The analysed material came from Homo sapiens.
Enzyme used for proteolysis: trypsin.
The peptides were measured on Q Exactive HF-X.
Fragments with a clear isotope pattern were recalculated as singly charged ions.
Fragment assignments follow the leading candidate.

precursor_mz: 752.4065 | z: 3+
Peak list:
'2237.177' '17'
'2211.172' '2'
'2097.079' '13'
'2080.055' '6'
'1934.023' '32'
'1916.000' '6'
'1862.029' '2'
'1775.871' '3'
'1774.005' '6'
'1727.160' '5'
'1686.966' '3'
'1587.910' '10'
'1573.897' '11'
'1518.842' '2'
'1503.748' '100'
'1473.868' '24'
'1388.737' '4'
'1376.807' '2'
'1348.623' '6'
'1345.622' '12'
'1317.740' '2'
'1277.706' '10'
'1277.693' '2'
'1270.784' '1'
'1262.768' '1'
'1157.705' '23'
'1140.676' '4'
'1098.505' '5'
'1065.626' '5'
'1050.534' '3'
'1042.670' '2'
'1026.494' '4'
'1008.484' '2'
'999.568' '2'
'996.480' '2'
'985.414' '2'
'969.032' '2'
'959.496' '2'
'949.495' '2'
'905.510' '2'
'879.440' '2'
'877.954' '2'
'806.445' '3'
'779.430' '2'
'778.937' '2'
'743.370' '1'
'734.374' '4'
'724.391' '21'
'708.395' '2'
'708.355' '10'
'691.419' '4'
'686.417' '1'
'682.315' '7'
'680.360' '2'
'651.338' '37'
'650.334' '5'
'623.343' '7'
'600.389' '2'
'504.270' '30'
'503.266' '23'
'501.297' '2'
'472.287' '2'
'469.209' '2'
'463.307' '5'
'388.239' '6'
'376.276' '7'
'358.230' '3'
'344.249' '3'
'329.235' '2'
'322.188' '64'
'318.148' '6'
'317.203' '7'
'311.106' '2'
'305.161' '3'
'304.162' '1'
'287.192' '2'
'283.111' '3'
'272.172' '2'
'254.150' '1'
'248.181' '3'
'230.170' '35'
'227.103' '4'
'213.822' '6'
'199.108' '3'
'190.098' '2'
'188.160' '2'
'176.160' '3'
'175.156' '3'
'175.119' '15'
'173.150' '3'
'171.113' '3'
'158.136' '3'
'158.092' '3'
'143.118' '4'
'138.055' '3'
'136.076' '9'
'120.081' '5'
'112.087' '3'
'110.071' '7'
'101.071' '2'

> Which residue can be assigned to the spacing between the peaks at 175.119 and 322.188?
Between the peaks lies a gap of 147.069, matching phenylalanine (F), for which the residue mass is 147.068.

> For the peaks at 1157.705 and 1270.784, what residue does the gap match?
Taking the difference yields 113.079, in agreement with leucine or isoleucine (L/I), residue mass 113.084.

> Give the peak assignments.
y1 175.119, y2 322.188, y6 682.315, y9 985.414, y10 1098.505, y14²⁺ 877.954, b2 501.297, b5 1042.670, b6 1157.705, b7 1270.784, b8²⁺ 686.417, b10 1573.897, b14 1934.023, y1-NH3 158.092, y2-NH3 305.161, b6-NH3 1140.676, b10-NH3²⁺ 778.937, b14-H2O 1916.000, immonium R-NH3 112.087, immonium F 120.081, cleaved tag 230.170

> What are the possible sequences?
{"[TMT6plex]-RDLAK[TMT6plex]DITSDTSGDFR": "99%"}

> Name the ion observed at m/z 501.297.
The ion at m/z 501.297 is b2, corresponding to the first 2 residues (RD), charge 1+.

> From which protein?
Annexin A1 (ANXA1, P04083), residues 162 to 177.

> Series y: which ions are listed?
y1, y2, y6, y9, y10 and y14.

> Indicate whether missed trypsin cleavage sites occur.
The count is 2, after R1 and K5.